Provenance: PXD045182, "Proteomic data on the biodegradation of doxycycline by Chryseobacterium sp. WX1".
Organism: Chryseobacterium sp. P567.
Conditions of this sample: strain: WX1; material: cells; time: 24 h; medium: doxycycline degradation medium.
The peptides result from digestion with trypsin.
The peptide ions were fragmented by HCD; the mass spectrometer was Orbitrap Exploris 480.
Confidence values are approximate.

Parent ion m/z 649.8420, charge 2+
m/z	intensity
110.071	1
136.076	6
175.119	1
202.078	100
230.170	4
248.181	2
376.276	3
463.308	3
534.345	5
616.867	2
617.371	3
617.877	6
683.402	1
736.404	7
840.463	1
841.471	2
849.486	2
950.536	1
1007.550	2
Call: GAYGTLSDASK(tmt) (confident)
Precursor mass error: -1.7 ppm | Share of listed intensity explained: 21% | Bond coverage: 7 of 10 | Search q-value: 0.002 | Residues whose order the peaks leave open: G1-Y3, S7-D8
Ions assigned: 136.076 (Y immonium); 230.170 (whole tag); 376.276 (y1); 463.308 (y2); 534.345 (y3); 736.404 (y5); 849.486 (y6); 950.536 (y7); 1007.550 (y8)